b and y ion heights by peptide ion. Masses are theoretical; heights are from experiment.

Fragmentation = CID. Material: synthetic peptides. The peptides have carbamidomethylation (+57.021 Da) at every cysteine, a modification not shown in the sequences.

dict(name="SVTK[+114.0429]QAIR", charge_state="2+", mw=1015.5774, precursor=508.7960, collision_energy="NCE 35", mass=np.array([175.119, 187.108, 244.153, 288.155, 359.240, 365.198, 415.746, 421.740, 465.280, 487.299, 530.293, 658.352, 729.389, 830.484, 842.473]), abundance=np.array([10, 4, 1, 17, 9, 6, 100, 2, 5, 26, 4, 6, 17, 18, 11]), assignment=["y1", "b2", "y4 2+", "b3", "y3", "b6 2+", "y6 2+", "b7 2+", "y7 2+", "y4", "b4", "b5", "b6", "y6", "b7"])

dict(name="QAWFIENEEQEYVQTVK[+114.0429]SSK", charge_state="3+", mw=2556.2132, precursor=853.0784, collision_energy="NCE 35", mass=np.array([321.177, 386.182, 446.248, 495.783, 533.251, 563.315, 577.314, 641.836, 646.335, 662.383, 705.865, 763.431, 770.386, 775.377, 834.907, 889.420, 891.489, 956.450, 990.558, 1012.992, 1018.463, 1086.526, 1119.029, 1147.505, 1153.621, 1179.566, 1206.061, 1215.085, 1275.564, 1282.664, 1404.607, 1410.722, 1567.670, 1666.738]), abundance=np.array([15, 9, 4, 7, 4, 29, 6, 3, 6, 16, 2, 29, 9, 15, 18, 1, 57, 52, 16, 100, 4, 62, 1, 1, 9, 16, 2, 2, 3, 3, 3, 2, 1, 1]), assignment=["y3", "b3", "y7 2+", "y8 2+", "b4", "y4", "y9 2+", "y10 2+", "b5", "y5", "y11 2+", "y6", "y12 2+", "b6", "y13 2+", "b7", "y7", "y15 2+", "y8", "y16 2+", "b8", "y17 2+", "b17 2+", "b9", "y9", "y18 2+", "b19 2+", "y19 2+", "b10", "y10", "b11", "y11", "b12", "b13"])

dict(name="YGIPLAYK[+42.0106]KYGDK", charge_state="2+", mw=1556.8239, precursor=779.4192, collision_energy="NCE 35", mass=np.array([262.140, 319.161, 334.176, 431.229, 482.225, 507.766, 544.313, 564.308, 610.320, 612.835, 615.350, 669.377, 697.888, 706.366, 943.488, 948.519, 1014.525, 1076.614, 1127.609, 1224.662, 1239.677, 1296.699, 1411.726]), abundance=np.array([1, 2, 1, 2, 4, 3, 1, 1, 3, 100, 4, 6, 2, 2, 12, 3, 14, 1, 3, 28, 2, 2, 5]), assignment=["y2", "y3", "b3", "b4", "y4", "y8 2+", "b5", "y9 2+", "y5", "y10 2+", "b6", "y11 2+", "y12 2+", "b12 2+", "y7", "b8", "y8", "b9", "y9", "y10", "b10", "b11", "b12"])

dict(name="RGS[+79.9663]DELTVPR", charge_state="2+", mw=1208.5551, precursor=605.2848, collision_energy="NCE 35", mass=np.array([175.119, 214.130, 272.172, 371.240, 381.128, 420.168, 472.288, 496.155, 498.724, 527.234, 585.372, 625.198, 714.414, 738.282, 829.441, 839.329, 938.398, 996.440, 1035.451, 1053.461]), abundance=np.array([5, 18, 84, 32, 6, 1, 45, 54, 1, 17, 44, 23, 100, 25, 55, 8, 27, 20, 3, 4]), assignment=["y1", "b2", "y2", "y3", "b3", "b7 2+", "y4", "b4", "y8 2+", "y9 2+", "y5", "b5", "y6", "b6", "y7", "b7", "b8", "y8", "b9", "y9"])

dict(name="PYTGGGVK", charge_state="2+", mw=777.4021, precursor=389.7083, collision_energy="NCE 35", mass=np.array([147.113, 261.123, 303.203, 341.182, 360.224, 362.171, 417.246, 518.293, 533.235, 632.304, 681.357]), abundance=np.array([4, 28, 1, 7, 3, 8, 10, 100, 2, 4, 29]), assignment=["y1", "b2", "y3", "y7 2+", "y4", "b3", "y5", "y6", "b6", "b7", "y7"])

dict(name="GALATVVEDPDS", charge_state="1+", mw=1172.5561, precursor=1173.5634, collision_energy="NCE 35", mass=np.array([414.235, 433.157, 513.303, 562.199, 612.372, 661.268, 741.414, 760.336, 856.441, 861.384, 932.421, 953.494, 1045.505, 1068.521]), abundance=np.array([2, 4, 20, 3, 24, 12, 26, 7, 100, 9, 4, 7, 5, 56]), assignment=["b5", "y4", "b6", "y5", "b7", "y6", "b8", "y7", "b9", "y8", "y9", "b10", "y10", "b11"])

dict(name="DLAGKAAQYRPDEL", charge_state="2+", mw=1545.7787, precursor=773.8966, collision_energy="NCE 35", mass=np.array([229.118, 300.155, 314.177, 357.177, 459.738, 485.272, 496.246, 531.764, 556.309, 586.315, 595.812, 624.323, 627.346, 629.325, 643.828, 659.841, 708.349, 716.383, 755.405, 920.447, 991.484, 1062.521, 1190.616, 1247.638, 1318.675]), abundance=np.array([3, 4, 3, 7, 1, 7, 2, 2, 17, 5, 11, 34, 4, 4, 2, 55, 3, 68, 31, 1, 35, 100, 5, 13, 5]), assignment=["b2", "b3", "b7 2+", "b4", "b9 2+", "b5", "y8 2+", "y9 2+", "b6", "b11 2+", "y10 2+", "y11 2+", "b7", "y5", "b12 2+", "y12 2+", "b13 2+", "y13 2+", "b8", "y7", "y8", "y9", "y10", "y11", "y12"])

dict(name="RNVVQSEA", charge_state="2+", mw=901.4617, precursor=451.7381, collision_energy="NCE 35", mass=np.array([219.098, 299.177, 306.130, 342.693, 370.220, 407.214, 434.188, 469.288, 533.257, 597.347, 684.379, 813.421]), abundance=np.array([3, 3, 21, 4, 5, 100, 20, 19, 3, 36, 9, 7]), assignment=["y2", "b5 2+", "y3", "b6 2+", "b3", "b7 2+", "y4", "b4", "y5", "b5", "b6", "b7"])

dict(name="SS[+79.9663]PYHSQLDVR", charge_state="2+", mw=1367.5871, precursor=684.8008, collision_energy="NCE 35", mass=np.array([274.187, 326.610, 370.126, 389.214, 427.728, 502.298, 509.259, 515.154, 548.211, 557.786, 630.357, 641.285, 652.213, 717.389, 739.245, 854.448, 867.303, 980.387, 1017.511, 1095.414, 1194.483]), abundance=np.array([100, 1, 2, 5, 5, 5, 2, 1, 3, 43, 4, 10, 9, 12, 2, 11, 1, 9, 18, 48, 3]), assignment=["y2", "b5 2+", "b6 2+", "y3", "y7 2+", "y4", "y8 2+", "b4", "b9 2+", "y9 2+", "y5", "y10 2+", "b5", "y6", "b6", "y7", "b7", "b8", "y8", "b9", "b10"])

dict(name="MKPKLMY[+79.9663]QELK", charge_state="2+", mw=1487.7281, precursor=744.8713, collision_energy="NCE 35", mass=np.array([260.143, 485.290, 517.298, 566.777, 598.375, 615.304, 671.819, 679.351, 729.415, 760.328, 891.368, 972.445, 1004.452, 1132.547, 1229.546, 1342.630]), abundance=np.array([7, 1, 1, 4, 2, 100, 5, 4, 3, 6, 9, 1, 16, 3, 30, 5]), assignment=["b2", "b4", "y4", "y8 2+", "b5", "y9 2+", "b10 2+", "y10 2+", "b6", "y5", "y6", "b7", "y7", "y8", "b9", "b10"])

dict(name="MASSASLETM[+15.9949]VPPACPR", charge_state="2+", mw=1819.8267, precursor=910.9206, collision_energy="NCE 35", mass=np.array([272.172, 432.202, 448.186, 503.239, 600.292, 648.302, 697.345, 722.850, 766.366, 777.345, 796.413, 809.882, 845.400, 878.392, 943.449, 1025.428, 1044.496, 1124.496, 1173.539, 1221.549, 1286.623, 1318.602, 1373.655, 1389.639, 1444.692, 1549.670, 1646.722]), abundance=np.array([2, 16, 1, 2, 5, 2, 100, 1, 1, 2, 14, 3, 2, 33, 3, 4, 8, 50, 7, 3, 2, 2, 4, 19, 1, 9, 1]), assignment=["y2", "y3", "b5", "y4", "y5", "b7", "y6", "y13 2+", "y14 2+", "b8", "y7", "y15 2+", "y16 2+", "b9", "y8", "b10", "y9", "b11", "y10", "b12", "y11", "b13", "y12", "b14", "y13", "b15", "b16"])

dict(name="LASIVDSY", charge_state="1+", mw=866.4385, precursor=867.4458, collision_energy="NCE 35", mass=np.array([269.113, 272.160, 385.245, 483.209, 484.313, 596.293, 599.340, 683.325, 686.372, 754.362]), abundance=np.array([3, 2, 6, 17, 31, 9, 28, 13, 100, 3]), assignment=["y2", "b3", "b4", "y4", "b5", "y5", "b6", "y6", "b7", "y7"])